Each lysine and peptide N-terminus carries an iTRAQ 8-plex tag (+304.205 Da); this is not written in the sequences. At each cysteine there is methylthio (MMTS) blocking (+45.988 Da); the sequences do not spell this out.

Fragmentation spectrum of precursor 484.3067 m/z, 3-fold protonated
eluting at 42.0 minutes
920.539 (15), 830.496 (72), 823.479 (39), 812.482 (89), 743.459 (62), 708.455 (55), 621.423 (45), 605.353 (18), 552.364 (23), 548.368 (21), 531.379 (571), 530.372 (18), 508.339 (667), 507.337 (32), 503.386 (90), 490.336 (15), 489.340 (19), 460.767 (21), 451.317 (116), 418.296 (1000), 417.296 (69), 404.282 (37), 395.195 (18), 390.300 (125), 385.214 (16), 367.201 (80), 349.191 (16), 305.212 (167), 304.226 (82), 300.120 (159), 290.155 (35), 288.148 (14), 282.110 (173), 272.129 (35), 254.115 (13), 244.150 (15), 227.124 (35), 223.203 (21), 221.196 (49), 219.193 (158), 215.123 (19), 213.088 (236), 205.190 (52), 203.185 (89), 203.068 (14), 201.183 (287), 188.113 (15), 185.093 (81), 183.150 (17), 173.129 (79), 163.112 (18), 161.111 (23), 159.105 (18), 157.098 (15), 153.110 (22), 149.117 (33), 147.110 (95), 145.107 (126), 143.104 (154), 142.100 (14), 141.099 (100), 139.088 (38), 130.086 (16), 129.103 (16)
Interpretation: LIPDSIGK, confident
Modifications: only the fixed ones | Share of listed intensity explained: 64% | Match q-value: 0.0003 | Source protein: Small ribosomal subunit protein eS1 (RPS3A, P61247) | Neutral mass: 1449.898 Da | Stretches of unproven order: none
Annotation:
920.539 (15) y6, 830.496 (72) b5, 823.479 (39) y5, 812.482 (89) b5-H2O, 743.459 (62) b4, 708.455 (55) y4, 621.423 (45) y3, 605.353 (18) unknown, 552.364 (23) unknown, 548.368 (21) unknown, 531.379 (571) b2, 530.372 (18) unknown, 508.339 (667) y2, 507.337 (32) unknown, 503.386 (90) a2, 490.336 (15) unknown, 489.340 (19) unknown, 460.767 (21) y6++, 451.317 (116) y1, 418.296 (1000) b1, 417.296 (69) unknown, 404.282 (37) unknown, 395.195 (18) unknown, 390.300 (125) a1, 385.214 (16) unknown, 367.201 (80) unknown, 349.191 (16) unknown, 305.212 (167) whole tag, 304.226 (82) unknown, 300.120 (159) int. PDS, 290.155 (35) unknown, 288.148 (14) unknown, 282.110 (173) int. PDS-H2O, 272.129 (35) unknown, 254.115 (13) unknown, 244.150 (15) unknown, 227.124 (35) unknown, 223.203 (21) unknown, 221.196 (49) unknown, 219.193 (158) unknown, 215.123 (19) unknown, 213.088 (236) int. PD, 205.190 (52) unknown, 203.185 (89) unknown, 203.068 (14) unknown, 201.183 (287) unknown, 188.113 (15) unknown, 185.093 (81) int. PD-CO, 183.150 (17) unknown, 173.129 (79) unknown, 163.112 (18) unknown, 161.111 (23) unknown, 159.105 (18) unknown, 157.098 (15) unknown, 153.110 (22) unknown, 149.117 (33) unknown, 147.110 (95) unknown, 145.107 (126) unknown, 143.104 (154) unknown, 142.100 (14) unknown, 141.099 (100) unknown, 139.088 (38) unknown, 130.086 (16) unknown, 129.103 (16) unknown

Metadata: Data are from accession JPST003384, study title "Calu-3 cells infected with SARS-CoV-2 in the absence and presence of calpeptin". Species of origin: Homo sapiens. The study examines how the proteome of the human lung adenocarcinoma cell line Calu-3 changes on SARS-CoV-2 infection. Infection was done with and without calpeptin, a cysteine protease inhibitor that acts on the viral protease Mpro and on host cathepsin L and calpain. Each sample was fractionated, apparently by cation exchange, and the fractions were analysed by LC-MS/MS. Recorded for this sample: strain: Calu-3; material: cells. Protease for the digest: trypsin. The experiment used TripleTOF 5600 as its mass spectrometer.